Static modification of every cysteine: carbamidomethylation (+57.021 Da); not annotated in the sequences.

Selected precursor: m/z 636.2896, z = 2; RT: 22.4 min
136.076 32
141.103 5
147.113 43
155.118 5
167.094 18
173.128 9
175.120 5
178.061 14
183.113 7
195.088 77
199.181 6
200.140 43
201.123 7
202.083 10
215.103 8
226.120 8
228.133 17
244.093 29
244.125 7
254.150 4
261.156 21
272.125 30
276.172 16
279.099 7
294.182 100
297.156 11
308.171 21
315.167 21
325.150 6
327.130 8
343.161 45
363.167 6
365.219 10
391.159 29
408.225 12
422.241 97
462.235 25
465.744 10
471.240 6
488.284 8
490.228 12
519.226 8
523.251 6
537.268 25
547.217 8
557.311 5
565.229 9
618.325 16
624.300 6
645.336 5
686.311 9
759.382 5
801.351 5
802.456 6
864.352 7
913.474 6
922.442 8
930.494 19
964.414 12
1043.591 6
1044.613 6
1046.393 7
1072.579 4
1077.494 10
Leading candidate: GHLYDYDFNK, 0.99
Monoisotopic mass: 1270.5619 Da; Bonds covered: 8 of 9; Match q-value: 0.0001; Precursor neutral mass: 1270.565 Da
Ions assigned:
136.08	imm Y
147.11	y1
167.09	a2
195.09	b2
244.13	y2-NH3
261.16	y2
308.17	b3
408.23	y3
471.24	b4
523.25	y4
686.31	y5
801.35	y6
864.35	b7
964.41	y7
1077.49	y8

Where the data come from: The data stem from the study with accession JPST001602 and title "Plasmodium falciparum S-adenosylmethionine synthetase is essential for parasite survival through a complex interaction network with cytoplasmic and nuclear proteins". Sample details: organism: Plasmodium falciparum; strain: NF54; extract: streptavidin pull-down of biotinylated proteins; method: nanoLC-MS/MS Orbitrap Exploris 480 DDA positive mode. Protein cleavage by trypsin. The technique used to fragment the peptides was HCD.